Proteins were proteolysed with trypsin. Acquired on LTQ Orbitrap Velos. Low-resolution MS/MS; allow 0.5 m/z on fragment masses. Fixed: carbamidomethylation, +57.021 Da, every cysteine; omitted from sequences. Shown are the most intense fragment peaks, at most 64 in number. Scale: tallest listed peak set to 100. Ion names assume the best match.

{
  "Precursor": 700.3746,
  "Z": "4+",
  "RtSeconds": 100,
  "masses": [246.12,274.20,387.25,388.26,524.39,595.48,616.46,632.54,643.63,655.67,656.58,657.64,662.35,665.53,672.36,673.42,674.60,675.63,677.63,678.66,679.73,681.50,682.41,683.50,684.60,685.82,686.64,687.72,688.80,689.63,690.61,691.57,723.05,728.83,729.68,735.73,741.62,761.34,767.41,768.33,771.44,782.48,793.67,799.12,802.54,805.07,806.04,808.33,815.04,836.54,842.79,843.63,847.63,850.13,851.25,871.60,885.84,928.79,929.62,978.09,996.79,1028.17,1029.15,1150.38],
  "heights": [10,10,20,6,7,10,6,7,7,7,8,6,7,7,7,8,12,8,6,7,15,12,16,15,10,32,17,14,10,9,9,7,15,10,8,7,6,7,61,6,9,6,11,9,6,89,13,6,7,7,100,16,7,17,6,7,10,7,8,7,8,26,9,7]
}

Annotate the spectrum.
ion	m/z
y4	524.39
y5 +A	595.48
y12++	679.73
y14++ +DI	793.67
y15++ +L	850.13
y16++ +A	885.84
y19++ +PTS	1028.17
y19+++	685.82
y20+++ +E	728.83
y21++ +D	1150.38
y21+++	767.41
y22+++ +L	805.07
y23+++ +L	842.79
b2 +CL	274.20
b3 +L	387.25
b18++	996.79
y6-H2O	690.61
a2	246.12
b3 13C	388.26

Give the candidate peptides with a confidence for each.
CLLLDEPTSALDIAHQVDVLALVHR
Assignment confidence: 0.99

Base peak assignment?
The peak at m/z 842.79 is y23+++: the last 23 residues (LLDEPTSALDIAHQVDVLALVHR), charge 3+.

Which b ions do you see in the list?
b2, b3 and b18.

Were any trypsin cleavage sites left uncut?
No missed sites.